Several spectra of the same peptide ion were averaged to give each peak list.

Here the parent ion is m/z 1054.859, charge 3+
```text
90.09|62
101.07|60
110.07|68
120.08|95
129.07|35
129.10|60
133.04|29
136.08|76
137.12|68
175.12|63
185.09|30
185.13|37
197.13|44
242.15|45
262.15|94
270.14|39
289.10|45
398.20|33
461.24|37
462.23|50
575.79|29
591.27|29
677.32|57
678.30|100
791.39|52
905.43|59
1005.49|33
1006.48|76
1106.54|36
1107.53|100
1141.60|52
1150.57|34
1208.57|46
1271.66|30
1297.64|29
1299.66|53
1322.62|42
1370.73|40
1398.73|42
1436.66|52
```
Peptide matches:
1. SSLGAVQNRLDSAVTNLNNTTTNLSEAQ(+0.98)SR, probability 0.50
2. SSLGAVQNRLDSAVTNLNNTTTN(+0.98)LSEAQSR, probability 0.50
Positional isomers that this scan does not fully resolve.
Protein match: Flagellin (fliC, P04949)
Protein's organism: Escherichia coli
Fragment assignments (top candidate):
```text
90.09|62 = n/a
101.07|60 = Imm-Q
110.07|68 = n/a
120.08|95 = n/a
129.07|35 = internal-GA
129.10|60 = n/a
133.04|29 = n/a
136.08|76 = n/a
137.12|68 = n/a
175.12|63 = y1
185.09|30 = n/a
185.13|37 = n/a
197.13|44 = n/a
242.15|45 = internal-LGA
262.15|94 = y2
270.14|39 = b3-H2O
289.10|45 = n/a
398.20|33 = b5-H2O
461.24|37 = n/a
462.23|50 = y4
575.79|29 = n/a
591.27|29 = y5
677.32|57 = n/a
678.30|100 = y6
791.39|52 = y7
905.43|59 = y8
1005.49|33 = n/a
1006.48|76 = y9
1106.54|36 = n/a
1107.53|100 = y10
1141.60|52 = b11
1150.57|34 = n/a
1208.57|46 = y11
1271.66|30 = a13
1297.64|29 = n/a
1299.66|53 = b13
1322.62|42 = y12
1370.73|40 = a14
1398.73|42 = b14
1436.66|52 = y13
```

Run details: The sample was obtained from Escherichia coli. The method of fragmentation was HCD.